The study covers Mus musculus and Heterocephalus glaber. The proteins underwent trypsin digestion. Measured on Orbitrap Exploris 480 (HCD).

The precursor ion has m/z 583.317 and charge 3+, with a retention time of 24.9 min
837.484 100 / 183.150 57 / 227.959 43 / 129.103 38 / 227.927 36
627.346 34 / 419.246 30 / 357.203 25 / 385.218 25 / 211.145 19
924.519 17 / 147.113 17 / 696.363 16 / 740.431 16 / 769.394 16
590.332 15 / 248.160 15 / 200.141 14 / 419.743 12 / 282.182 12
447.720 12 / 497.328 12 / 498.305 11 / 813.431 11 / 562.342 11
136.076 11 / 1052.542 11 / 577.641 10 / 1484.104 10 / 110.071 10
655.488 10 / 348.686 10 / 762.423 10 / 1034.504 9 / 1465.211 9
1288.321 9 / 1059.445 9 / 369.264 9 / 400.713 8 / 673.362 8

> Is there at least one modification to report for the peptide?
Negative.

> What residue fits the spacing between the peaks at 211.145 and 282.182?
Peak-to-peak difference 71.037; matches alanine (A), residue mass 71.037.

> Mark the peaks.
147.11 [y1+] | 248.16 [y2+] | 385.22 [y3+] | 498.31 [y4+] | 627.35 [y5+] | 740.43 [y6+] | 837.48 [y7+] | 419.25 [y7++] | 924.52 [y8+] | 769.39 [y14++] | 211.15 [b2+] | 282.18 [b3+] | 696.36 [b7+] | 348.69 [b7++] | 129.10 [y1-H2O+] | 447.72 [b9-NH3++] | 673.36 [b13-H2O++] | 183.15 [a2+] | 577.64 [prec-NH3+++] | 200.14 [int. AK] | 590.33 [int. PIELH] | 110.07 [imm(H)]

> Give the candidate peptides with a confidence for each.
1. PIAKGDNQSPIELHTK (confidence 0.99)